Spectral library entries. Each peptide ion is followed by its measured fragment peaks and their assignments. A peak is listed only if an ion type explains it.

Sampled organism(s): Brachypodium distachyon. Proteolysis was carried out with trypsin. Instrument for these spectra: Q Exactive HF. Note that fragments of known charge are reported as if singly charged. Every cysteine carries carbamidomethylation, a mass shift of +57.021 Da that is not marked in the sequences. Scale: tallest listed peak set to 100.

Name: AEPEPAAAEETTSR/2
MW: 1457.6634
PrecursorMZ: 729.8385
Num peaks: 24
141.102 2 int PA-CO
169.097 5 int PA
173.092 6 a2
175.119 6 y1
199.108 16 int EP-CO
201.087 4 b2
227.103 28 int EP
240.135 4 int PAA
298.141 2 b3
311.172 1 int PAAA
324.153 1 int PEP
427.179 1 b4
440.213 1 int PAAAE
464.247 2 y4
466.228 1 int PEPAA
593.289 4 y5
620.798 2 y12-H2O++
722.330 6 y6
793.370 9 y7
864.405 11 y8
935.441 6 y9
1032.495 100 y10
1161.544 1 y11
1258.590 20 y12
Confidence: firm, 99%

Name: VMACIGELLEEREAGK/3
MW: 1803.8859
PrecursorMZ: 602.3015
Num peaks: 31
129.102 17 y1-H2O
130.086 6 y1-NH3
133.043 10 immonium C(cam)
147.113 10 y1
171.113 5 int IG
187.072 5 int GE
203.121 100 a2
204.081 9 int AC-CO
204.133 10 y2
231.116 39 b2
232.075 36 int AC
246.127 21 int CI-CO
274.122 7 int CI
275.172 8 y3
300.155 12 int IGE
302.154 7 b3
345.159 5 int ACI
363.115 14 int MAC
413.239 4 int IGEL
560.317 8 y5
689.355 12 y6
800.387 5 y7-H2O
818.401 29 y7
931.483 29 y8
1044.570 26 y9
1173.603 5 y10
1230.634 73 y11
1343.717 33 y12
1503.745 20 y13
1574.782 46 y14
1705.819 8 y15
Confidence: firm, 99%

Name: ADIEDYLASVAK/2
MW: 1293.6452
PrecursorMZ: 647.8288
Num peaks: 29
129.103 41 y1-H2O
130.087 20 y1-NH3
136.076 35 immonium Y
147.113 39 y1
159.077 18 a2
185.129 7 int LA
187.071 37 b2
200.140 10 y2-H2O
201.124 48 y2-NH3
215.139 73 int IE-CO
218.150 44 y2
229.119 18 int DI
243.134 98 int IE
272.160 9 a3
277.155 6 int YL
300.155 25 b3
317.218 18 y3
358.160 20 int DIE
404.251 47 y4
408.143 8 int EDY
463.217 7 int DYLA
475.288 53 y5
588.377 27 y6
751.435 38 y7
866.462 100 y8
977.488 9 y9-H2O
978.479 7 y9-NH3
995.505 97 y9
1108.581 11 y10
Confidence: firm, 99%

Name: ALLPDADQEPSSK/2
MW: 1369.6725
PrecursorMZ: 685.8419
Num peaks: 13
129.102 37 y1-H2O
130.087 8 y1-NH3
147.113 16 y1
157.134 25 a2
185.128 48 b2
399.153 10 int PDAD
418.231 27 y4
656.252 8 int PDADQE
675.331 8 y6
861.394 13 y8
976.416 9 y9
1073.475 100 y10
1186.557 7 y11
Confidence: firm, 99%

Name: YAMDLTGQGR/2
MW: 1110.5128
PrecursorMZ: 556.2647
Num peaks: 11
112.087 10 immonium R-NH3
136.076 100 immonium Y
175.119 43 y1
207.113 47 a2
235.107 29 b2
417.221 15 y4
518.268 31 y5
631.352 22 y6
746.380 31 y7
877.419 43 y8
948.458 11 y9
Confidence: firm, 99%